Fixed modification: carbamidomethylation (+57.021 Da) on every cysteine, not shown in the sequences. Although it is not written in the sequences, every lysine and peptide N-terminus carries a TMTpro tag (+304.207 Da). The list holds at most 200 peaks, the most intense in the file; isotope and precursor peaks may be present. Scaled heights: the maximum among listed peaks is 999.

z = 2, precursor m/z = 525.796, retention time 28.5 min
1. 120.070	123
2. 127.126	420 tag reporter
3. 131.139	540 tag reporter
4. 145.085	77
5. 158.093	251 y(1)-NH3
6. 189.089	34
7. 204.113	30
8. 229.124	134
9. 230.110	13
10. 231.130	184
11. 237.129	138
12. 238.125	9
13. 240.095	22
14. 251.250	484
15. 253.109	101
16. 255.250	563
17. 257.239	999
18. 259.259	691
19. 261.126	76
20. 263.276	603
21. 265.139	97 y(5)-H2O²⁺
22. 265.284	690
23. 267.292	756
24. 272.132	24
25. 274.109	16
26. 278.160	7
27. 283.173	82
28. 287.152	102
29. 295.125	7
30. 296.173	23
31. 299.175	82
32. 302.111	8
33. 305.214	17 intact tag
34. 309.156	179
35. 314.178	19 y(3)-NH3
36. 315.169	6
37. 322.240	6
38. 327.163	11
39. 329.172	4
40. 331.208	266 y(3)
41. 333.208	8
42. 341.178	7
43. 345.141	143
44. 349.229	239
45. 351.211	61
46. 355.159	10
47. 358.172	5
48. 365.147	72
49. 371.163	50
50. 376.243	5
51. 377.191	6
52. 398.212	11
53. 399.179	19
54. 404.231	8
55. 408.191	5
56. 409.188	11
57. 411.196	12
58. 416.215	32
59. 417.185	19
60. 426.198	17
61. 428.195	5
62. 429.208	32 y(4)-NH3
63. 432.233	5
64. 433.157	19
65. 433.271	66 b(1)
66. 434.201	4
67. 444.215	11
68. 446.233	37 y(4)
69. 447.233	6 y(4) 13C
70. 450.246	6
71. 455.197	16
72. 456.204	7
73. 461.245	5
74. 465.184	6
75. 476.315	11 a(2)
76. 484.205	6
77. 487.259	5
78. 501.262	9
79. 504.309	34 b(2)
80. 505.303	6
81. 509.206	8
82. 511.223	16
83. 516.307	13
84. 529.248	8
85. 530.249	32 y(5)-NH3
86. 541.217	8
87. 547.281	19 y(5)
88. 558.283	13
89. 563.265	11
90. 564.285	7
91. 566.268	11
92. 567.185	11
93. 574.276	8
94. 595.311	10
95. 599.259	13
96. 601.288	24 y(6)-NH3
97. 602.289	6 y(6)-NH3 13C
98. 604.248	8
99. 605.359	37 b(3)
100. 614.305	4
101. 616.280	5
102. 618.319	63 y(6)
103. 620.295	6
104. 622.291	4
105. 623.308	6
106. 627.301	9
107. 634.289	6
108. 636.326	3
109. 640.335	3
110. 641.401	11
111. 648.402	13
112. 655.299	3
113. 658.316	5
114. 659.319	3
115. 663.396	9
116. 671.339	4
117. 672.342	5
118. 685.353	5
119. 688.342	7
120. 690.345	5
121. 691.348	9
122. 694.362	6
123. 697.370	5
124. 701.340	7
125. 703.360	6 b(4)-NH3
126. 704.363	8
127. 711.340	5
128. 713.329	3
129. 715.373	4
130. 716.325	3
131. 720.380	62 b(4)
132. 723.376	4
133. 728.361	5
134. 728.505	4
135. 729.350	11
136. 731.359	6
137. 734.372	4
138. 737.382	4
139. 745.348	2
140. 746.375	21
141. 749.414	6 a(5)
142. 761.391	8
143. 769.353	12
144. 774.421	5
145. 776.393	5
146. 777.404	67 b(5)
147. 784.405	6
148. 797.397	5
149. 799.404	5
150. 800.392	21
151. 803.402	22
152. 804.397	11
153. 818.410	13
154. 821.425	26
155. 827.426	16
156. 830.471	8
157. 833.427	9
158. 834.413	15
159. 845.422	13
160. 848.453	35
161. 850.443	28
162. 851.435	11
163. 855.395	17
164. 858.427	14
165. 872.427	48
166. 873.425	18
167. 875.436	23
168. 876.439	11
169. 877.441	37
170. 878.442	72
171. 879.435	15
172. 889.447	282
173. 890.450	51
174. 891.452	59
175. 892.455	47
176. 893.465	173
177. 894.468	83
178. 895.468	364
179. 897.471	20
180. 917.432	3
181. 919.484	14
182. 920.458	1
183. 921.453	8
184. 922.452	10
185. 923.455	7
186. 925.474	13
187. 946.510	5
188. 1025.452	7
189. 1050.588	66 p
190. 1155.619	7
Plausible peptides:
1. QATDGVR (prob. 0.90)
Mods: only the fixed ones; Molecular formula: C37[13C]7H76N12[15N]2O15; Intensity explained: 19%; Cleavages seen: 5 of 6; Source protein: Osteoclast-stimulating factor 1 (Ostf1, G3ICW1); Order not shown by the fragments: V6-R7

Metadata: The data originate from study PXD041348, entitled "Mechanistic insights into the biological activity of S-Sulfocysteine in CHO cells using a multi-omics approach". The sample originates from Cricetulus griseus. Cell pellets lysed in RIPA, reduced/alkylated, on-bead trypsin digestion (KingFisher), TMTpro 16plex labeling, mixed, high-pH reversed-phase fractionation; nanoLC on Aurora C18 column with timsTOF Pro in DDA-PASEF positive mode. Sample details: run type: fraction series; strain: CHO-K1 GS; material: cells; extract: tryptic peptides, high pH reversed-phase fraction; fraction: fraction 1. enzyme=trypsin. The measurements were made on timsTOF Pro.